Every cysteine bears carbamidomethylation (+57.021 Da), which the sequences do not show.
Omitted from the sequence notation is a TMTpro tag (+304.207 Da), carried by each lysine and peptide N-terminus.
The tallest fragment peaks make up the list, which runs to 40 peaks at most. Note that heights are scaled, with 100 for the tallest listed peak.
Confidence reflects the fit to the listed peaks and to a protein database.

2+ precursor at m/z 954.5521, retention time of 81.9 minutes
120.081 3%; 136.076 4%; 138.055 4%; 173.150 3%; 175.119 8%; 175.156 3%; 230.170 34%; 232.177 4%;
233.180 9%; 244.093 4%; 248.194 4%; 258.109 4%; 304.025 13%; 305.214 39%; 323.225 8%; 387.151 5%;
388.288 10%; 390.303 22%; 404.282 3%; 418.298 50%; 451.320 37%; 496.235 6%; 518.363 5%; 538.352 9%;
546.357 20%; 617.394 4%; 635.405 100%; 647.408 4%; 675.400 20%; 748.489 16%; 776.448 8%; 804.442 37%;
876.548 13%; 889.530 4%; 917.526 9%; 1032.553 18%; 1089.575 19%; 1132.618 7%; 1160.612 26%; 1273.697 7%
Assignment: LQEEIDGALPSK (firm, 99%)
Mods: only the fixed ones
Precursor error: +1.9 ppm
Bond coverage: 11 of 11
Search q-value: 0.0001
From protein: Cytochrome P450 3A2 (Cyp3a2, P05183)
Taxon: Rattus norvegicus
Residues whose order the peaks leave open: none
Assigned peaks: 244.093 = DGA internal | 258.109 = QE internal | 305.214 = whole tag | 387.151 = QEE internal | 390.303 = a1 | 418.298 = b1 | 451.320 = y1 | 518.363 = a2 | 538.352 = y2 | 546.357 = b2 | 617.394 = y3-H2O | 635.405 = y3 | 647.408 = a3 | 675.400 = b3 | 748.489 = y4 | 776.448 = a4 | 804.442 = b4 | 876.548 = y6 | 889.530 = a5 | 917.526 = b5 | 1032.553 = b6 | 1089.575 = b7 | 1132.618 = a8 | 1160.612 = b8 | 1273.697 = b9

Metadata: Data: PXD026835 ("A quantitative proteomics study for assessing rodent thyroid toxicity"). Taxonomy: Rattus norvegicus. Recorded for this sample: strain: Wistar (RjHan:WI), male; material: liver; fraction: 2. Proteolysis was carried out with trypsin. Instrument: Q Exactive HF (fragmentation by HCD).